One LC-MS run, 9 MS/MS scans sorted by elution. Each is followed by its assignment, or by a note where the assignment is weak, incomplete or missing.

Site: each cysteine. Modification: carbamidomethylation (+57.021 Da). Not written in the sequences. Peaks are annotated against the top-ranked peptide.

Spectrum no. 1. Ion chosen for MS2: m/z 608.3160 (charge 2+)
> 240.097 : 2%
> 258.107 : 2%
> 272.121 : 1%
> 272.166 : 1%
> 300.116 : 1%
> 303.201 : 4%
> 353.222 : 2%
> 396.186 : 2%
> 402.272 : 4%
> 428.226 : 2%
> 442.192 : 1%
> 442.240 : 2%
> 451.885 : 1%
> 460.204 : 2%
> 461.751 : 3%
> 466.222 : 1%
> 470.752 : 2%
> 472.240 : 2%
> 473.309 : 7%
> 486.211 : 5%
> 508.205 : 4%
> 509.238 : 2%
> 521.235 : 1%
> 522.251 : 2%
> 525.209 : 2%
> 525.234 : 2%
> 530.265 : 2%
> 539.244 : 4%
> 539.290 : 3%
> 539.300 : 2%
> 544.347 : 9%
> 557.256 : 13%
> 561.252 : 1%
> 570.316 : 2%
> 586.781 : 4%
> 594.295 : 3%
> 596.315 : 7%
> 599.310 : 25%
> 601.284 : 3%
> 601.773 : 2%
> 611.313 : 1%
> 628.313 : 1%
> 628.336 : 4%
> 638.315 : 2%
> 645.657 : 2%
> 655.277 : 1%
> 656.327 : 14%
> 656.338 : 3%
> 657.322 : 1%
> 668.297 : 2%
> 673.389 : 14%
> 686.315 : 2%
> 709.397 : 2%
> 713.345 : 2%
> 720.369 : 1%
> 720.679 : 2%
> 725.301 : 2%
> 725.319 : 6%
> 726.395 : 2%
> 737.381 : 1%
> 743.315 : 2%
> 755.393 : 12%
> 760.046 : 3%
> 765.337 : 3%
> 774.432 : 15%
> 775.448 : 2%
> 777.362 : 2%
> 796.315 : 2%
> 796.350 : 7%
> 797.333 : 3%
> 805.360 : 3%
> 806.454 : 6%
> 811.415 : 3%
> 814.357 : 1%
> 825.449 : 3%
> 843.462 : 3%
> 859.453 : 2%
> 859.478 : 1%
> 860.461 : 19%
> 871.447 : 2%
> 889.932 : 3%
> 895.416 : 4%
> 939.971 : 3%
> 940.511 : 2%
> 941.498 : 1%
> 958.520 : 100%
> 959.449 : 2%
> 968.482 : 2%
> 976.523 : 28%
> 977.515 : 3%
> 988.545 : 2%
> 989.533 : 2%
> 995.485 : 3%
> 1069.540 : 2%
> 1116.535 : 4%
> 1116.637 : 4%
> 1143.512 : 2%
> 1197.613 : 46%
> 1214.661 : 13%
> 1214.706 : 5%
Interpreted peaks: 303.201 -> y(3) +VGK, 402.272 -> y(4) +V, 473.309 -> y(5) +A, 544.347 -> y(6) +A, 673.389 -> y(7) +E, 774.432 -> y(8) +T, 958.520 -> y(10) +PS, 258.107 -> b(2) +QE, 442.192 -> b(4) +PS, 743.315 -> b(7) +TEA, 814.357 -> b(8) +A, 843.462 -> y(9)-H2O, 940.511 -> y(10)-H2O, 941.498 -> y(10)-NH3, 470.752 -> y(10)-H2O++, 1069.540 -> y(11)-H2O, 240.097 -> b(2)-H2O, 525.234 -> b(5)-H2O, 725.319 -> b(7)-H2O, 796.350 -> b(8)-H2O, 797.333 -> b(8)-NH3, 895.416 -> b(9)-H2O, 995.485 -> b(10)-NH3, 599.310 -> precursor-H2O++, 557.256 -> int PSTEAA
Proposed peptide: QEPSTEAAVVGK, 0.99
Modifications: none | Monoisotopic mass: 1214.6143 Da | Residues whose order the peaks leave open: Q1-E2, P3-S4, V10-K12

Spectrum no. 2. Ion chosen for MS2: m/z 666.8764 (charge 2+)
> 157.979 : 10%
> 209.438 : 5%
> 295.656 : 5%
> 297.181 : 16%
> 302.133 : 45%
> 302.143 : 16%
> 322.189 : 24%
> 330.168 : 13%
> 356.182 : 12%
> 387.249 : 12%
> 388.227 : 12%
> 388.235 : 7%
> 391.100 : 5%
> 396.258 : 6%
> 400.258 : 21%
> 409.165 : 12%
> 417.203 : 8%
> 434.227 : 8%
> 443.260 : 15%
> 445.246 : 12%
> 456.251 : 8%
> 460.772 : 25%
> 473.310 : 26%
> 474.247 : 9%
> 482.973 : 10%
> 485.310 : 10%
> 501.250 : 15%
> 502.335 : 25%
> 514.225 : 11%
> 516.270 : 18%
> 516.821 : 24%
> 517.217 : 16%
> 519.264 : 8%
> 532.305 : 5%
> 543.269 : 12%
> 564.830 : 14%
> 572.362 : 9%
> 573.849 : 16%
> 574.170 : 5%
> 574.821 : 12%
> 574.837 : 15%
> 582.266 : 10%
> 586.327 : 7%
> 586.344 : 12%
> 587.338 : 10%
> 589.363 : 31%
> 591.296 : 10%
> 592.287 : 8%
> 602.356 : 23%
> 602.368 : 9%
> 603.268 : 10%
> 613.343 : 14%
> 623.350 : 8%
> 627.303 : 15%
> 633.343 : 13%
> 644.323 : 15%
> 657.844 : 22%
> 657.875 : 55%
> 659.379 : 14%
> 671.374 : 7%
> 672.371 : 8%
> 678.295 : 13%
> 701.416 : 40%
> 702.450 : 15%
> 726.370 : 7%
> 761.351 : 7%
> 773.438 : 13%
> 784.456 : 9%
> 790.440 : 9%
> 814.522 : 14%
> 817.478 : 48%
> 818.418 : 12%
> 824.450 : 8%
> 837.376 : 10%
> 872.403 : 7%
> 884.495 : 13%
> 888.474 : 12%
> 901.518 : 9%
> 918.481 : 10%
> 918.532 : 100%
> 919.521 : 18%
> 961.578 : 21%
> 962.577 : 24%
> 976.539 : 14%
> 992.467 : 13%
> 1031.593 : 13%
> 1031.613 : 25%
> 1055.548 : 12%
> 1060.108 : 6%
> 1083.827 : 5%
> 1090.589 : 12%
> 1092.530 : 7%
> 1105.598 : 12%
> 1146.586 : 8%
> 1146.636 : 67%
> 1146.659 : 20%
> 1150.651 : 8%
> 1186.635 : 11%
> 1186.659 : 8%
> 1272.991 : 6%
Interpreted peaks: 502.335 -> y(4), 589.363 -> y(5) +S, 702.450 -> y(6) +L, 817.478 -> y(7) +D, 918.532 -> y(8) +T, 1031.613 -> y(9) +I, 1146.636 -> y(10) +D, 623.350 -> y(11)++ +V, 302.133 -> b(3) +SVD, 516.270 -> b(5) +IT, 1186.635 -> b(11), 485.310 -> y(4)-NH3, 726.370 -> b(7)-H2O, 657.875 -> precursor-H2O++, 330.168 -> int DIT, 443.260 -> int SNIK
Proposed peptide: SVDITDLSNIKK, 0.99
Modifications: none | Monoisotopic mass: 1331.7296 Da | Residues whose order the peaks leave open: N9-K11

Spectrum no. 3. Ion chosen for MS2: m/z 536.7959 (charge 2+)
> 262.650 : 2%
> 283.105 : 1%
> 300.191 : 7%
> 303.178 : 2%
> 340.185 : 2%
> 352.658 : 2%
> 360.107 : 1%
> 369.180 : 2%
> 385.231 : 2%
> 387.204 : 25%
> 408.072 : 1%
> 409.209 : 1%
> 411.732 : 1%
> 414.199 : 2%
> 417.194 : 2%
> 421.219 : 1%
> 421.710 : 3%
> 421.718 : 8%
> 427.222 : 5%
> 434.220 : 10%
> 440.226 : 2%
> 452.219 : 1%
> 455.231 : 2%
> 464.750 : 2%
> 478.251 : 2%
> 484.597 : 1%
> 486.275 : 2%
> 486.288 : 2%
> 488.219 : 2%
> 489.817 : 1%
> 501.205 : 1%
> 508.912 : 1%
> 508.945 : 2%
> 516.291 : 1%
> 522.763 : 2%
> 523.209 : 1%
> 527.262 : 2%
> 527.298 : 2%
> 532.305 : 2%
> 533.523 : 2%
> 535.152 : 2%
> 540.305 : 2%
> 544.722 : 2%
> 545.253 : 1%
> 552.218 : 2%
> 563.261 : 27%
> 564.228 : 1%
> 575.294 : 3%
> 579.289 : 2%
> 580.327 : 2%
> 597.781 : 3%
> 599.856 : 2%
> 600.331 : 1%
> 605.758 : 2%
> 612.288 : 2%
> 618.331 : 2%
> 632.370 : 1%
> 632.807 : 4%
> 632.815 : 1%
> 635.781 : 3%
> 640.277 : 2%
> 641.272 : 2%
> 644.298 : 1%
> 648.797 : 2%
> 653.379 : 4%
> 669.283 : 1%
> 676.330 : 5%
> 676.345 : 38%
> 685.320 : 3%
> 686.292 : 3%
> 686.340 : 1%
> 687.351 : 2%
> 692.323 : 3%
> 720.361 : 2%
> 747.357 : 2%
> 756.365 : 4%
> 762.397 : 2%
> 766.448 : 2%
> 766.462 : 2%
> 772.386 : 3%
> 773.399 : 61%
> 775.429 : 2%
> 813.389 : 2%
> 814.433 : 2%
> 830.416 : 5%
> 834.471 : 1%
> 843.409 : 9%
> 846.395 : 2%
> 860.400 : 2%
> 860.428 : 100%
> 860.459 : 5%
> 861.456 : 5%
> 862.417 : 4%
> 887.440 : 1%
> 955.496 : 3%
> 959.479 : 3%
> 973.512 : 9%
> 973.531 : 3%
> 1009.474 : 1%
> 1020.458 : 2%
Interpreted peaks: 303.178 -> y(2) +QR, 434.220 -> y(3) +M, 563.261 -> y(4) +E, 676.345 -> y(5) +L, 773.399 -> y(6) +P, 387.204 -> y(6)++, 860.428 -> y(7) +S, 973.512 -> y(8) +L, 300.191 -> b(3) +VLS, 417.194 -> y(3)-NH3, 545.253 -> y(4)-H2O, 756.365 -> y(6)-NH3, 843.409 -> y(7)-NH3, 421.710 -> y(7)-H2O++, 955.496 -> y(8)-H2O, 478.251 -> y(8)-H2O++, 340.185 -> int PLE, 427.222 -> int SPLE
Proposed peptide: VLSPLEMQR, 0.99
Modifications: none | Monoisotopic mass: 1071.5747 Da | Residues whose order the peaks leave open: Q8-R9

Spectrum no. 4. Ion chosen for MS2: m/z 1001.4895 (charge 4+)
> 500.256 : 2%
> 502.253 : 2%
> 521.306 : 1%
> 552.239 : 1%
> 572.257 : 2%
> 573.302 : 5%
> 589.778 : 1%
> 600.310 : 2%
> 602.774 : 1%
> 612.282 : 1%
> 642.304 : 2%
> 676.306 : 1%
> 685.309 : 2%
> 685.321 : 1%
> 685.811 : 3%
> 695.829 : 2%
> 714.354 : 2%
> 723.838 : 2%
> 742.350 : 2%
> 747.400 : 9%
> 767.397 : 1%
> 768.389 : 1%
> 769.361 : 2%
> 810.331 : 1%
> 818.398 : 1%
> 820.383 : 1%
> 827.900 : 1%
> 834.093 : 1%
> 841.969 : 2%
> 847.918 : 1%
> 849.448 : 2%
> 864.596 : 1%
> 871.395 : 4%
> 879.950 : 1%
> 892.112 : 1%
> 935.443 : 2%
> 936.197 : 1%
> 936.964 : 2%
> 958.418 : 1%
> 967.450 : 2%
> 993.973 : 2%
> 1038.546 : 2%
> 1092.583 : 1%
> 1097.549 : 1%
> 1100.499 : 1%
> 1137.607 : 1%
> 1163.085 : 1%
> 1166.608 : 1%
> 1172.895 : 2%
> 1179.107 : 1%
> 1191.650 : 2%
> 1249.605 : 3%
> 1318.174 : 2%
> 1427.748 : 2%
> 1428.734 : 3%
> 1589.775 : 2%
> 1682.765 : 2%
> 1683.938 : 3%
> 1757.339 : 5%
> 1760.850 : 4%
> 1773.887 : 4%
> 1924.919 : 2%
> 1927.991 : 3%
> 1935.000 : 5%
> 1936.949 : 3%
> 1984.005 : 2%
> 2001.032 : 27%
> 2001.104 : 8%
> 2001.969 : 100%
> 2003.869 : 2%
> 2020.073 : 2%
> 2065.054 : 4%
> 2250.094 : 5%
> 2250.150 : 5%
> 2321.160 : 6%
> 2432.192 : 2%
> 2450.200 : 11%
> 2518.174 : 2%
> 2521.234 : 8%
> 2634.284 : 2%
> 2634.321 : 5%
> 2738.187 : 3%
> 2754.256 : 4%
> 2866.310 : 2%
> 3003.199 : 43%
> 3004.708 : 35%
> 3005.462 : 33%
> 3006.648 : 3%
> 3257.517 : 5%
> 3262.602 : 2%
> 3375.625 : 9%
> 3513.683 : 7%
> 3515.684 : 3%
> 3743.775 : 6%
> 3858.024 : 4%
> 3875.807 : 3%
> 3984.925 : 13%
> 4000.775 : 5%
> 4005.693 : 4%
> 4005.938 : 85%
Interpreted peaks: 521.306 -> y(4), 747.400 -> y(6) +PE, 1038.546 -> y(8) +YK, 841.969 -> y(13)++, 1935.000 -> y(15) +HD, 2250.094 -> y(18) +GEE, 2321.160 -> y(19) +A, 2450.200 -> y(20) +E, 2521.234 -> y(21) +A, 2634.321 -> y(22) +L, 3375.625 -> y(28), 742.350 -> b(6), 871.395 -> b(7) +E, 958.418 -> b(8) +S, 685.309 -> b(11)++ +YTF, 1682.765 -> b(14) +LAE, 2866.310 -> b(24), 2432.192 -> y(20)-H2O, 552.239 -> b(9)-H2O++, 602.774 -> b(10)-H2O++, 676.306 -> b(11)-H2O++, 714.354 -> a(6), 2001.969 -> precursor++, 685.811 -> b(11)++ isotope
Proposed peptide: YVDLHNESYTFLAEAGEEHDRFEIVYKPELFNK, 0.90
Modifications: none | Monoisotopic mass: 4001.9112 Da | Residues whose order the peaks leave open: Y1-H5, Y9-F11, G16-E18, H19-D20, R21-I24, Y26-K27, P28-E29, L30-K33

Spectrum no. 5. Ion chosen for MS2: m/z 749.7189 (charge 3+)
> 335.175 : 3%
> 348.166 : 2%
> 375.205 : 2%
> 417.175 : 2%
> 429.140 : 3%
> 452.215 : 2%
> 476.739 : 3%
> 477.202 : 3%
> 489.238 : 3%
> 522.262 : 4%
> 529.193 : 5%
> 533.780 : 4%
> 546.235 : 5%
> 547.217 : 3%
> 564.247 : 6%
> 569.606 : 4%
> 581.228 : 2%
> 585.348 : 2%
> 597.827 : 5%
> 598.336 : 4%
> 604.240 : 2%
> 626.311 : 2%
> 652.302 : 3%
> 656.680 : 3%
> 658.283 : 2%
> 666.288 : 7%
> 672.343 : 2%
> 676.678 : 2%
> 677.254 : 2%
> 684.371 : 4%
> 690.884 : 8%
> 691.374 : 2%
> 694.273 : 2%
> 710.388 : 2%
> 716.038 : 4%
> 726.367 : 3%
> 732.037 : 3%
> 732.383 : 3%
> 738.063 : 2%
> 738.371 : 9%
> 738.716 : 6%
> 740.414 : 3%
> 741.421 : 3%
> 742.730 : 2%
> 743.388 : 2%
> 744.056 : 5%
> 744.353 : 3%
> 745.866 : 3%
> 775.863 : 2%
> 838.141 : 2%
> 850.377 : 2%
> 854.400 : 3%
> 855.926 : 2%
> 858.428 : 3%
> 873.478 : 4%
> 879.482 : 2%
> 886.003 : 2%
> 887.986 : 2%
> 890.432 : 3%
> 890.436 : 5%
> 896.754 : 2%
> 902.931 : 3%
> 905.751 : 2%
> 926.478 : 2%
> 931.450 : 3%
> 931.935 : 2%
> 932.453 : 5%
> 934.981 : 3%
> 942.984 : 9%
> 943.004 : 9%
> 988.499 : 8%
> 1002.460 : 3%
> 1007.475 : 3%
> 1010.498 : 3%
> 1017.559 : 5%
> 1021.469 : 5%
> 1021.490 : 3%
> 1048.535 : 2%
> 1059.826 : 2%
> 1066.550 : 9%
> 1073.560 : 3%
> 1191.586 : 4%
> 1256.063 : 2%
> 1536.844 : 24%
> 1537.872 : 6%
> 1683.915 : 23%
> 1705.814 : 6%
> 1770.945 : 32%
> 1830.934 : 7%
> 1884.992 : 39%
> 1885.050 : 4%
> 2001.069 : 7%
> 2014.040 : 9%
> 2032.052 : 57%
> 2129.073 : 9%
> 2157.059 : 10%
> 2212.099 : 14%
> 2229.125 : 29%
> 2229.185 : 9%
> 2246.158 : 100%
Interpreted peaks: 684.371 -> y(5), 1066.550 -> y(9), 533.780 -> y(9)++, 597.827 -> y(10)++ +K, 690.884 -> y(12)++ +SV, 740.414 -> y(13)++ +V, 1536.844 -> y(14) +G, 1683.915 -> y(15) +F, 1770.945 -> y(16) +S, 1884.992 -> y(17) +N, 943.004 -> y(17)++, 2032.052 -> y(18) +F, 1073.560 -> y(19)++ +N, 716.038 -> y(19)+++, 477.202 -> b(4), 564.247 -> b(5) +S, 476.739 -> y(8)-NH3++, 1048.535 -> y(9)-H2O, 2014.040 -> y(18)-H2O, 2129.073 -> y(19)-NH3, 546.235 -> b(5)-H2O, 547.217 -> b(5)-NH3, 694.273 -> b(6)-NH3, 850.377 -> b(8)-NH3, 335.175 -> a(3), 744.056 -> precursor-NH3+++, 375.205 -> int FLN
Proposed peptide: TNFNSFGVSVKPGLDYFLNK, 0.99
Modifications: none | Monoisotopic mass: 2246.1372 Da | Residues whose order the peaks leave open: S9-V10, P12-D15, Y16-K20

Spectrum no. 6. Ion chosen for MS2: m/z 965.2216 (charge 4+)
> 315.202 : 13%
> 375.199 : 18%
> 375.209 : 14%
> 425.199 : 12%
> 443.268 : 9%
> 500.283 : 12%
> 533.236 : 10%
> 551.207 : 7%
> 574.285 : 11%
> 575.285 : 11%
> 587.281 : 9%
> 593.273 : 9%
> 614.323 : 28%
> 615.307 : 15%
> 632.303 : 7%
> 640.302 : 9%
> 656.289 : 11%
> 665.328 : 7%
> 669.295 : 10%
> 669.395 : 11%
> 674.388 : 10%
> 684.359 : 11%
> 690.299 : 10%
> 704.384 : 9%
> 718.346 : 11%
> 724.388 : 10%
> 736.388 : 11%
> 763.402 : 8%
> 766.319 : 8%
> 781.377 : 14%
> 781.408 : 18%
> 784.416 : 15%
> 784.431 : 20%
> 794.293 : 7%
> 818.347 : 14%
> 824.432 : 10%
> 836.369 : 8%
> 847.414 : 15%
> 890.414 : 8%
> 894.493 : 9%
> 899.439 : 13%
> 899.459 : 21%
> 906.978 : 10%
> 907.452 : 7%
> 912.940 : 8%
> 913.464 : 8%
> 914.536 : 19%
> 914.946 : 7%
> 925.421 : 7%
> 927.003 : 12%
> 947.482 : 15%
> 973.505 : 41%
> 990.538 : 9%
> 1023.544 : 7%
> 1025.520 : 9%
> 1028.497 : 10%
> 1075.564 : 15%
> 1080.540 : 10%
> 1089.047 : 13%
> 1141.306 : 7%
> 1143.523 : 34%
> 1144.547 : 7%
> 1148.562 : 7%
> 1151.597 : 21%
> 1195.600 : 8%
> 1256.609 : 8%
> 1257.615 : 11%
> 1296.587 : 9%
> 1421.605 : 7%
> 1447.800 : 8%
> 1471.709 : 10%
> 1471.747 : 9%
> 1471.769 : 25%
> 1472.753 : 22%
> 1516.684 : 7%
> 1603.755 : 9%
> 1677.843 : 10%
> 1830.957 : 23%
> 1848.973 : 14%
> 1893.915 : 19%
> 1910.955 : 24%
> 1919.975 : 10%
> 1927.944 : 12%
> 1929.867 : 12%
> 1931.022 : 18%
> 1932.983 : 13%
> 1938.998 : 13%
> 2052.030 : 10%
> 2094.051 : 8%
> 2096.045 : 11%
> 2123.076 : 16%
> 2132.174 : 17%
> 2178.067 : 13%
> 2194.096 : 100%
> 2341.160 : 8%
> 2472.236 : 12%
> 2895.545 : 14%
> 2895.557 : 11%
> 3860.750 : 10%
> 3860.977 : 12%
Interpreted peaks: 315.202 -> y(3) +PAK, 443.268 -> y(5) +GA, 500.283 -> y(6) +G, 614.323 -> y(7) +N, 784.431 -> y(9) +GI, 899.459 -> y(10) +D, 1028.497 -> y(11) +E, 1143.523 -> y(12) +D, 1256.609 -> y(13) +I, 925.421 -> y(18)++, 375.199 -> b(3) +NFL, 912.940 -> b(16)++, 2123.076 -> b(19) +LAN, 2194.096 -> b(20) +A, 890.414 -> b(8)-NH3, 1919.975 -> b(17)-H2O, 1089.047 -> b(20)-NH3++, 1257.615 -> y(13) isotope
Proposed peptide: NFLSNSMLVNNYKDLALANAYNMIDEDGINGGAPAK, 0.90
Modifications: none | Monoisotopic mass: 3856.8400 Da | Residues whose order the peaks leave open: N1-L3, S4-A16, L17-A18, Y21-M23, G28-I29, G32-A33, P34-K36

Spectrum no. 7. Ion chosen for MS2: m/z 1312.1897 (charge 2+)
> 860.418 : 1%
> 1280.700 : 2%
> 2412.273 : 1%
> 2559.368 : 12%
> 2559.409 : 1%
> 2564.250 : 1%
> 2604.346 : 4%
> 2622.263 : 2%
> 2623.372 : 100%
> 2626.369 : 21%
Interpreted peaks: 2412.273 -> y(21), 2623.372 -> precursor
Proposed peptide: NPSSVLNLEDLKPGVYLLEFTM[+15.9949]K, 0.60

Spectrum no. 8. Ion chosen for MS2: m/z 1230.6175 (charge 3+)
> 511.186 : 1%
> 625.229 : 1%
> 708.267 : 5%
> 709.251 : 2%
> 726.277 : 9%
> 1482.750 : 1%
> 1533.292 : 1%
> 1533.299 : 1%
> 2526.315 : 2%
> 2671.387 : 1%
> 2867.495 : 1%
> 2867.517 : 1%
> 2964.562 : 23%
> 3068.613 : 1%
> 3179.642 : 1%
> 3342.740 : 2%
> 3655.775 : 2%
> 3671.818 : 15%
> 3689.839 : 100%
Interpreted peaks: 2671.387 -> y(25), 2867.495 -> y(27) +PV, 2964.562 -> y(28) +P, 1533.299 -> y(29)++ +T, 3179.642 -> y(30) +N, 3342.740 -> y(31) +Y, 511.186 -> b(4), 625.229 -> b(5) +N, 726.277 -> b(6) +T, 708.267 -> b(6)-H2O, 709.251 -> b(6)-NH3, 3689.839 -> precursor
Proposed peptide: ESMYNTPPVFPVYASLLTLQHLENNGGIAAAESR, 0.60

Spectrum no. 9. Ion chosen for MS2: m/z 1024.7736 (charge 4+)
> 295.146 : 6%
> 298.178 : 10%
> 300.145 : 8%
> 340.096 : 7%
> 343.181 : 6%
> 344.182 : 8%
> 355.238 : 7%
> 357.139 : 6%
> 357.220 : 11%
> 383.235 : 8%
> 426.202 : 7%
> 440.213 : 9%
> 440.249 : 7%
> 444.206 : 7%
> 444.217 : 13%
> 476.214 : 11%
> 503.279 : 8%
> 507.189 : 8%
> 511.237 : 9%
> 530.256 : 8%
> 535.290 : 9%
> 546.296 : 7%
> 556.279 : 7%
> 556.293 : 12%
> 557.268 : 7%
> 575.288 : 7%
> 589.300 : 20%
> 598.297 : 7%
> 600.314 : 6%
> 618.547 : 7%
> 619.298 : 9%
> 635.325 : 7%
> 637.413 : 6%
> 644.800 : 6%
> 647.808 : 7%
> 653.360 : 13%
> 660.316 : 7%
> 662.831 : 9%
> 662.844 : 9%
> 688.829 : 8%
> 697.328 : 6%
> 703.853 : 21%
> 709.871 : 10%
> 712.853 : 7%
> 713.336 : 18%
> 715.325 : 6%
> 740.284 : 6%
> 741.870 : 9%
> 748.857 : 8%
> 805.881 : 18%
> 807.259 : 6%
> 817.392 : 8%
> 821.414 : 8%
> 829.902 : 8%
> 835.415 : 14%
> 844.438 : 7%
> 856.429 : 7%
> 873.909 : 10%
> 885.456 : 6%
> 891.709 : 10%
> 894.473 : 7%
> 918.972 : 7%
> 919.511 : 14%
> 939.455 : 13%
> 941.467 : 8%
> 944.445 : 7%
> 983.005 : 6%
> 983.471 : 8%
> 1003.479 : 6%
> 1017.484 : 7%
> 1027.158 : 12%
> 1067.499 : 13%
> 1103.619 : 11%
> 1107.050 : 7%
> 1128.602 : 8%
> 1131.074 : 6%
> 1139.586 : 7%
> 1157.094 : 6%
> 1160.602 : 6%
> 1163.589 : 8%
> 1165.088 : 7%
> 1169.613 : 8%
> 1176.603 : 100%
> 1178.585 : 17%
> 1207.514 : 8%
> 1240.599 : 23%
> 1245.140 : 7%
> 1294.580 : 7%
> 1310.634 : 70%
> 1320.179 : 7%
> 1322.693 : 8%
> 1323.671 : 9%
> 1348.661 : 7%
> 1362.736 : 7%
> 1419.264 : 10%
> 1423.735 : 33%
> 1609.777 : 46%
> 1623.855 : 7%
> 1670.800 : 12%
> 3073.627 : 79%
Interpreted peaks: 894.473 -> y(7), 1176.603 -> y(10) +PAN, 1323.671 -> y(11) +F, 712.853 -> y(12)++ +T, 835.415 -> y(15)++ +SGT, 1131.074 -> y(20)++, 444.206 -> b(4), 713.336 -> b(7) +PTA, 983.471 -> b(10) +GNV, 1310.634 -> b(13) +QQA, 1423.735 -> b(14) +L, 1609.777 -> b(16) +GE, 703.853 -> y(12)-H2O++, 1178.585 -> y(21)-H2O++, 426.202 -> b(4)-H2O, 344.182 -> int LET, 440.213 -> int IDNP
Proposed peptide: TIDNPTAGNVQQALGELLETYVVSGTTFPANYEVSIQR, 0.90
Modifications: none | Monoisotopic mass: 4095.0437 Da | Residues whose order the peaks leave open: T1-N4, P5-A7, G8-V10, Q11-A13, G15-E16, E19-V23, S24-T26, P29-N31, Y32-R38

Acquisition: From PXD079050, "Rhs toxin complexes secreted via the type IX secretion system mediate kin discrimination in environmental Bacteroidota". Taxon: Chryseobacterium nematophagum. The sample: material: culture supernatant (secreted proteins); genotype: wild type; time: overnight culture; extract: TCA precipitation. The digest was prepared with trypsin. Data were collected on timsTOF HT.